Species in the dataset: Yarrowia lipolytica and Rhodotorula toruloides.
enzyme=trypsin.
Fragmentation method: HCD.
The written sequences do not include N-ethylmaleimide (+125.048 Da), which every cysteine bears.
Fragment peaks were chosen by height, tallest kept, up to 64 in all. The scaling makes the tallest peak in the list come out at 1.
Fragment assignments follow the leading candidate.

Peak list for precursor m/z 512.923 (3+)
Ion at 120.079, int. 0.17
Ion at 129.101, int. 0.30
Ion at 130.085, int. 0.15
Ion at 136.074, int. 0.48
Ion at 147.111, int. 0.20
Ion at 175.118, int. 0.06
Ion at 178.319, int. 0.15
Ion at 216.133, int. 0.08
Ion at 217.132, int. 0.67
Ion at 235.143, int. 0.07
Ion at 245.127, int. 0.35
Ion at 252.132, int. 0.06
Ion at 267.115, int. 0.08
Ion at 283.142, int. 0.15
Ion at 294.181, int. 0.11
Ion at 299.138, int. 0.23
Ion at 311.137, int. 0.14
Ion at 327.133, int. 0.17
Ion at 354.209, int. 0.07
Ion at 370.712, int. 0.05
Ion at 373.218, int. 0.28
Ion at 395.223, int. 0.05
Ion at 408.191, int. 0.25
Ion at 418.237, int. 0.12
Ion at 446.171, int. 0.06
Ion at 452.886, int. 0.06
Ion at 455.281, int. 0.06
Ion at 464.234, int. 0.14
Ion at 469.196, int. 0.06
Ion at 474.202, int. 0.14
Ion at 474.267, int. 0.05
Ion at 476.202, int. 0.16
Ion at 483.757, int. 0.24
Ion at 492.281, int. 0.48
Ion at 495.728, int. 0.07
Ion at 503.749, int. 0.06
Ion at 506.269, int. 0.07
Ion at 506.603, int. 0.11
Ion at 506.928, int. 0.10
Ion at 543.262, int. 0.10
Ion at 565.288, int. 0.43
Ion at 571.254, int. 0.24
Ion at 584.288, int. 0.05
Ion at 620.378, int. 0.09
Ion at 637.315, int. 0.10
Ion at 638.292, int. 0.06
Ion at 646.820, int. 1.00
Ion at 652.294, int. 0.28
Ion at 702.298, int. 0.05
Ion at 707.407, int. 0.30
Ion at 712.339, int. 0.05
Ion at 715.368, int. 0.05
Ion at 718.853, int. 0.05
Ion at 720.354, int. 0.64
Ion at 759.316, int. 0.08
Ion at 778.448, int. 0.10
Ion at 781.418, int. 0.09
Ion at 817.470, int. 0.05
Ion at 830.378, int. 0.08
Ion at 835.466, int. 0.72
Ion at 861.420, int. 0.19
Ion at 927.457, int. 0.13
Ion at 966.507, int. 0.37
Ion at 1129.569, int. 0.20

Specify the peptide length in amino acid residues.
13 residues in total.

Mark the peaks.
120.079 is immonium F | 129.101 is y1-H2O | 130.085 is y1-NH3 | 136.074 is immonium Y | 147.111 is y1 | 216.133 is internal SK | 217.132 is a2 | 245.127 is b2 | 283.142 is internal FY-CO | 294.181 is y2 | 299.138 is internal YY-CO | 311.137 is internal FY | 327.133 is internal YY | 354.209 is y6++ | 408.191 is b3 | 418.237 is y8++ | 474.202 is internal FYY | 474.267 is y4-H2O | 483.757 is y9++ | 492.281 is y4 | 543.262 is a4 | 565.288 is y10++ | 571.254 is b4 | 620.378 is y5 | 646.820 is y11++ | 702.298 is b5 | 707.407 is y6 | 720.354 is y12++ | 759.316 is b6 | 778.448 is y7 | 835.466 is y8 | 966.507 is y9 | 1129.569 is y10

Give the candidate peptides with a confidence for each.
PFYYMGASKPTFK
Confidence in the match: 0.99
Lower-ranked matches: none

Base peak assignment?
At m/z 646.820: y11++, corresponding to the last 11 residues (YYMGASKPTFK), charge 2+.